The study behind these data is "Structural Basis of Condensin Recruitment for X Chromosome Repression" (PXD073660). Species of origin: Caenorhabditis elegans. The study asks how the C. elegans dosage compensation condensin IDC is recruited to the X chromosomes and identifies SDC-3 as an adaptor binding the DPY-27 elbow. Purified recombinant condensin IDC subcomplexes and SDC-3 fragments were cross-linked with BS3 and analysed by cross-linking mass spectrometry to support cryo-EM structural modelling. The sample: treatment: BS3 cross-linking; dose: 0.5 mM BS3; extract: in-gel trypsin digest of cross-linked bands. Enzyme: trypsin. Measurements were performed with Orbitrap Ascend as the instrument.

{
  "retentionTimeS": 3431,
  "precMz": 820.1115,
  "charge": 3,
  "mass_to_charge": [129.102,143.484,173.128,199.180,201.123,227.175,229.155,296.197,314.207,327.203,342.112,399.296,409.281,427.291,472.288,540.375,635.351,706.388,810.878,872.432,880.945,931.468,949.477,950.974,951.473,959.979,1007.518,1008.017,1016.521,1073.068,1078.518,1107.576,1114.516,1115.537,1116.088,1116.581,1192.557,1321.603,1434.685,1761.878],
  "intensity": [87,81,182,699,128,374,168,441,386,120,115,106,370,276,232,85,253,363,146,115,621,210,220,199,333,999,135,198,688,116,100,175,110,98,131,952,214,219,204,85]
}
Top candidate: IISILGTPTKLENEQDAYSRPL
Certainty: high
Lower-ranked matches: -
Monoisotopic mass: 2457.3115 Da
Precursor mass error: +0.5 ppm
Explained intensity: 92%
Cleavages seen: 15 of 21
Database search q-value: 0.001
Protein: Condensin complex subunit 1 (dpy-28, Q9U2M1)
Precursor neutral mass: 2457.313 Da
Order not shown by the fragments: P8-K10, Q15-D16, S19-R20, P21-L22
Peak labels: 229.155 y2 +PL | 472.288 y4 +SR | 635.351 y5 +Y | 706.388 y6 +A | 949.477 y8 +QD | 1078.518 y9 +E | 1192.557 y10 +N | 1321.603 y11 +E | 1434.685 y12 +L | 880.945 y15 2+ +PTK | 931.468 y16 2+ +T | 959.979 y17 2+ +G | 1016.521 y18 2+ +L | 1073.068 y19 2+ +I | 1116.581 y20 2+ +S | 227.175 b2 +II | 314.207 b3 +S | 427.291 b4 +I | 540.375 b5 +L | 872.432 y15-NH3 2+ | 950.974 y17-H2O 2+ | 951.473 y17-NH3 2+ | 1007.518 y18-H2O 2+ | 1008.017 y18-NH3 2+ | 1107.576 y20-H2O 2+ | 296.197 b3-H2O | 409.281 b4-H2O | 199.180 a2 | 399.296 a4 | 173.128 IS-CO internal | 201.123 IS internal | 327.203 PTK internal